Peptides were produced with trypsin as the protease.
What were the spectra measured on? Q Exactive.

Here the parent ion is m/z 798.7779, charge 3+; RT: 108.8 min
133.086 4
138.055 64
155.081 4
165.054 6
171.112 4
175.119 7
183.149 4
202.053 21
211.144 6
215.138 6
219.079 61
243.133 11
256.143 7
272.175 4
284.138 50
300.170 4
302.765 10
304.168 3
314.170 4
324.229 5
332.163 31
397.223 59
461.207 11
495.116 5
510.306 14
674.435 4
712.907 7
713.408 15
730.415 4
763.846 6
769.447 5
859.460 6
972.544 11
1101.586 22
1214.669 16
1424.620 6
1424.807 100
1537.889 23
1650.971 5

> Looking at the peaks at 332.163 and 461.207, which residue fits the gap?
The spacing comes out at 129.044. That corresponds to glutamate (E), residue mass 129.043.

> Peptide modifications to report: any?
Yes, the peptide carries oxidation on M2.

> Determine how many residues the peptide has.
The peptide has 20 residues.

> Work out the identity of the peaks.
[(175.119, "y1 +R"), (730.415, "y6"), (859.460, "y7 +E"), (972.544, "y8 +I"), (1101.586, "y9 +E"), (1214.669, "y10 +L"), (1424.807, "y12 +PL"), (712.907, "y12^2"), (1537.889, "y13 +I"), (769.447, "y13^2"), (1650.971, "y14 +I"), (219.079, "b2 +AM(ox)"), (332.163, "b3 +L"), (461.207, "b4 +E"), (155.081, "b2-64"), (304.168, "a3"), (183.149, "int. IP-28"), (211.144, "int. IP"), (215.138, "int. LE-28"), (243.133, "int. LE"), (256.143, "int. PW-28"), (272.175, "int. WI-28"), (284.138, "int. PW"), (300.170, "int. WI"), (314.170, "int. IEA"), (324.229, "int. IIP"), (397.223, "int. PWI"), (510.306, "int. PWII")]

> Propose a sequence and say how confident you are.
* AM(ox)LEPWIIPLLEIEAEQVKR, 99%